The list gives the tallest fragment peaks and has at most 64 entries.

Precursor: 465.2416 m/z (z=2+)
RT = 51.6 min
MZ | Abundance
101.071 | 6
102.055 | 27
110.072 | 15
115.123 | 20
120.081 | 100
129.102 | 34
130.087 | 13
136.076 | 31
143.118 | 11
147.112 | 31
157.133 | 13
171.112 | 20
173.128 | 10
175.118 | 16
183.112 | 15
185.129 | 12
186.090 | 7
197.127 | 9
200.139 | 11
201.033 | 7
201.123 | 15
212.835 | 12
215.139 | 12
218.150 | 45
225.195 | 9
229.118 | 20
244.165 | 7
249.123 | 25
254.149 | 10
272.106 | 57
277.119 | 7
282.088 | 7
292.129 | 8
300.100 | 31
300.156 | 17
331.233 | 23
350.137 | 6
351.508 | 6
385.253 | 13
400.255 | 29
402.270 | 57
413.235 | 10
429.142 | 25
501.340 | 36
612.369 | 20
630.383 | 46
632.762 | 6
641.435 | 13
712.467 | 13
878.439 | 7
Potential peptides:
* C[Pyro-carbamidomethyl]GVEVALAK: 0.75
Observed mass: 928.469 Da
Peak annotations:
immonium E	102.055
y1-H2O	129.102
y1-NH3	130.087
int VA-CO	143.118
y1	147.112
int AL-CO	157.133
int VA	171.112
int AL	185.129
y2-H2O	200.139
b2	201.033
y2-NH3	201.123
y2	218.150
int VE	229.118
a3	272.106
b3-H2O	282.088
b3	300.100
int EVA	300.156
y3	331.233
y4	402.270
int EVAL	413.235
b4	429.142
y5	501.340
y6-H2O	612.369
y6	630.383

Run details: Proteolysis was carried out with trypsin.